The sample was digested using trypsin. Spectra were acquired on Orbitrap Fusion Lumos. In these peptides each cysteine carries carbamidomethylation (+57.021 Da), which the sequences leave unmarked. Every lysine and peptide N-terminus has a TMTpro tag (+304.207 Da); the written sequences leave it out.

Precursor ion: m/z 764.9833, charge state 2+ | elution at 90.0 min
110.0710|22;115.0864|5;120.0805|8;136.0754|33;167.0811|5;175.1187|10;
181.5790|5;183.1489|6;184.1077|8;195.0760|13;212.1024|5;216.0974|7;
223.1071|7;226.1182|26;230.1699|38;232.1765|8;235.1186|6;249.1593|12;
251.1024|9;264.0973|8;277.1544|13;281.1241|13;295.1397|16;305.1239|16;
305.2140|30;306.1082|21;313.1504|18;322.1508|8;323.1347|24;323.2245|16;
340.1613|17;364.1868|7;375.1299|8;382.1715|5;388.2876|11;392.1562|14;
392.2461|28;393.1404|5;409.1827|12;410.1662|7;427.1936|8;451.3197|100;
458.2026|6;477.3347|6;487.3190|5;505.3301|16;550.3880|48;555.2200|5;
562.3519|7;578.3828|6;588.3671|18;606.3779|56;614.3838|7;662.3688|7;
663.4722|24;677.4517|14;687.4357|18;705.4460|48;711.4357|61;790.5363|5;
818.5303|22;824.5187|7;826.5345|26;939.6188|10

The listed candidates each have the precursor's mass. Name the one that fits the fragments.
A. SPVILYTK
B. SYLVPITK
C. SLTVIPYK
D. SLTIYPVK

C, namely SLTVIPYK.

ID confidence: 0.99
Fragment matches:
- 136.0754: imm(Y)
- 305.2140: cleaved tag
- 392.2461: b1+
- 451.3197: y1+
- 477.3347: a2+
- 487.3190: b2-H2O+
- 505.3301: b2+
- 578.3828: a3+
- 588.3671: b3-H2O+
- 606.3779: b3+
- 614.3838: y2+
- 677.4517: a4+
- 687.4357: b4-H2O+
- 705.4460: b4+
- 711.4357: y3+
- 790.5363: a5+
- 818.5303: b5+
- 824.5187: y4+